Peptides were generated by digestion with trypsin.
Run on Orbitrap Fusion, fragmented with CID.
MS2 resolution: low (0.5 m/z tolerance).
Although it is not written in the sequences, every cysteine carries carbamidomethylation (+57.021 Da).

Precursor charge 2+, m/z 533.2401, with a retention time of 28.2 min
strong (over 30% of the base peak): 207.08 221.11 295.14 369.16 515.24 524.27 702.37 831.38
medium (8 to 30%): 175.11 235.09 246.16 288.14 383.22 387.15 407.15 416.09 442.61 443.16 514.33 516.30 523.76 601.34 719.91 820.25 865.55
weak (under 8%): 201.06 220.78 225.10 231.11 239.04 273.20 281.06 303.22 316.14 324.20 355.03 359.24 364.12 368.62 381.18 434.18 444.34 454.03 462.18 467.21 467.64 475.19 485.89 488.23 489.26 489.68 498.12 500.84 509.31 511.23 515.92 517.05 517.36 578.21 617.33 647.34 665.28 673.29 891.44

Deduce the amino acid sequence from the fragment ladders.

Since the precursor at m/z 533.2401 has charge 2+, its neutral mass is 1064.466 Da.

y ions read from the C-terminal end; the starting point is water plus a proton (19.018):
y1 175.11: +156.09 = R
y2 246.16: +71.05 = A
y3 383.22: +137.06 = H
y4 514.33: +131.11 = M
y5 601.34: +87.01 = S
y6 702.37: +101.03 = T
y7 831.38: +129.01 = E
What is left from the last y ion to MH+: 234.09 = a gap, perhaps A + Y, or F + S, or H + P, or M(+15.99) + S

The b ladder begins at 1.007 (a proton) and is read from the N-terminus:
b2 235.09: +234.08 = a gap, perhaps A + Y, or F + S, or H + P, or M(+15.99) + S
b3 364.12: +129.03 = E
b(n) 820.25: +456.13 = a gap, not read here
b(n) 891.44: +71.19 = A
Delta (MH+ - H2O - last b): 156.02 = R

These singly charged ions give only part of the sequence: {234.08}ETSMHAR.

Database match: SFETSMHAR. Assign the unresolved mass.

- SF: calculated 234.100, observed 234.08
The peptide's calculated mass is 1064.471 Da.

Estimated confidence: 0.99
Identified fragments: 524.27 -> parent-H2O++; 207.08 -> a2; 702.37 -> y6; 831.38 -> y7; 235.09 -> b2; 601.34 -> y5; 383.22 -> y3; 416.09 -> y7++; 514.33 -> y4; 246.16 -> y2; 175.11 -> y1; 820.25 -> b7; 407.15 -> y7-H2O++; 489.68 -> y8++; 364.12 -> b3; 891.44 -> b8; 665.28 -> b6-H2O